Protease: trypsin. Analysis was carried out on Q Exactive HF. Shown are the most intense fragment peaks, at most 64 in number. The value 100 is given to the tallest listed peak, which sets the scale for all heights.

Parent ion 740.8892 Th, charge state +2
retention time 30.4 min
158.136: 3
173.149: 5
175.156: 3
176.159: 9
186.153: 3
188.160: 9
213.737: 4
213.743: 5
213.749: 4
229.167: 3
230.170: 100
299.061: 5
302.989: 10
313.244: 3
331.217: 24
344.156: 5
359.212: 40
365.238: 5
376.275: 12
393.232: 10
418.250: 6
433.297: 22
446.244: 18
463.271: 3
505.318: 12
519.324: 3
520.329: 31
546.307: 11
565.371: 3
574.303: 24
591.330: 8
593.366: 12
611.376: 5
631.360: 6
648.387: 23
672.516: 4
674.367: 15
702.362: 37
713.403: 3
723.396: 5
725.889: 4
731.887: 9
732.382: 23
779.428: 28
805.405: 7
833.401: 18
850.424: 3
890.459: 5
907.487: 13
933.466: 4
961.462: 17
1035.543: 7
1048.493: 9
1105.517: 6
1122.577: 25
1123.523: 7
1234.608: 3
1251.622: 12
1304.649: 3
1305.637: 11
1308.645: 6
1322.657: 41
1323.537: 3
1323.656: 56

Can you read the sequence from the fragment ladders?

The precursor at m/z 740.8892, charge 2+, has a neutral mass of 1479.764 Da.

Reading the y ions from the C-terminus, with water plus a proton (19.018) as the start:
y1 376.275: +357.257 = K(+229.16)
y2 433.297: +57.022 = G
y3 520.329: +87.032 = S
y4 648.387: +128.058 = Q
y5 779.428: +131.041 = M
y6 907.487: +128.059 = Q
y7 1035.543: +128.056 = Q
y8 1122.577: +87.034 = S
Last y ion to MH+: 358.19 = E with the terminal +229.16

The b ladder begins at 1.007 (a proton) and is read from the N-terminus:
b1 359.212: +358.205 = E with the terminal +229.16
b2 446.244: +87.032 = S
b3 574.303: +128.059 = Q
b4 702.362: +128.059 = Q
b5 833.401: +131.039 = M
b6 961.462: +128.061 = Q
b7 1048.493: +87.031 = S
b8 1105.517: +57.024 = G
MH+ - H2O - last b ion: 357.24 = K(+229.16)

The sequence assigned to this spectrum is (tmt)-ESQQMQSGK(tmt), and its computed mass is 1479.776 Da.

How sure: near certain
Explained peaks:
230.17 tag ion
331.22 a1
344.16 int(SQQ)
359.21 b1
376.28 y1
418.25 a2
433.30 y2
446.24 b2
520.33 y3
546.31 a3
574.30 b3
631.36 y4-NH3
648.39 y4
674.37 a4
702.36 b4
731.89 parent-H2O++
732.38 parent-NH3++
779.43 y5
805.41 a5
833.40 b5
890.46 y6-NH3
907.49 y6
933.47 a6
961.46 b6
1035.54 y7
1048.49 b7
1105.52 b8
1122.58 y8